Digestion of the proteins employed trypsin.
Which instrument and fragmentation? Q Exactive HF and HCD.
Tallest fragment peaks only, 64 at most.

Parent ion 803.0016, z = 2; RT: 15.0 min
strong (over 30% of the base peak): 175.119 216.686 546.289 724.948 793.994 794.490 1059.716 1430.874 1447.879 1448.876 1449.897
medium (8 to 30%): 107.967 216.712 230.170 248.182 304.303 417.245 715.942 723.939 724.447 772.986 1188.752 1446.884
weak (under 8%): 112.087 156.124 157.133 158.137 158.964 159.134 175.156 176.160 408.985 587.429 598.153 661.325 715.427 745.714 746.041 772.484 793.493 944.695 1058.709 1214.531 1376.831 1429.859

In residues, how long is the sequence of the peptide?
Residues: 7.

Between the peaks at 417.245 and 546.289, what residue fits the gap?
Gap: 129.044 | Match: glutamate (E) | Residue mass: 129.043

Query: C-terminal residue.
R (arginine).

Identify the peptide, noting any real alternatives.
  [+229.1629]-K[+229.1629]K[+229.1629]DELER, very high, 98%

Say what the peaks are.
175.119 y1, 417.245 y3, 546.289 y4, 661.325 y5, 587.429 b1, 944.695 b2, 1059.716 b3, 1188.752 b4, 1430.874 b6, 715.942 b6^2, 793.994 prec-18^2, 794.490 prec-17^2, 112.087 imm. R-17, 230.170 tag ion

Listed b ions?
b1, b2, b3, b4 and b6.